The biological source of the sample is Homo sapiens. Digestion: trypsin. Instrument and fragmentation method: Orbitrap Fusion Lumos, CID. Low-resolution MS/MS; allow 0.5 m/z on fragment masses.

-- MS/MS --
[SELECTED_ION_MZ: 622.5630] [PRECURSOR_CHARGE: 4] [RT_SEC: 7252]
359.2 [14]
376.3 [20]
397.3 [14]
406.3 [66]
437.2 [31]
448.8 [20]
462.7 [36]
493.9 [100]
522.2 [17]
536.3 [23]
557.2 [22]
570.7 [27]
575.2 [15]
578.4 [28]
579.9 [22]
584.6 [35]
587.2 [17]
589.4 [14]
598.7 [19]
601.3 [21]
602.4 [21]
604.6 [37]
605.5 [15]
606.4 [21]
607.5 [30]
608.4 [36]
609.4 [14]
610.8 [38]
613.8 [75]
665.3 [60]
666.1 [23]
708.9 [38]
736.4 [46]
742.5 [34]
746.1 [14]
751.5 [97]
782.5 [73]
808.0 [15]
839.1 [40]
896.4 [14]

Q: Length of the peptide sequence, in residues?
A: Residue count: 19.

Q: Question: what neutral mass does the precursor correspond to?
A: Neutral mass = 4 × (m/z − 1.00728) = 2486.223 Da.

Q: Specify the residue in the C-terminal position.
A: R, that is, arginine.

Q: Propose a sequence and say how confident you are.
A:
1) [+229.1629]-EIHSDIFSPMDIHAFSQQR [99%]

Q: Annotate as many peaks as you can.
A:
y6	736.4
y8++	493.9
y12++	708.9
y13++	782.5
y13+++	522.2
y14++	839.1
y15++	896.4
b1	359.2
b5++	406.3
b6++	462.7
b7++	536.3
b8++	579.9
b11++	751.5
b12++	808.0
y5 or y11++	665.3

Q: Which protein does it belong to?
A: Low-density lipoprotein receptor-related protein 6 (LRP6, O75581), residues 260 to 278.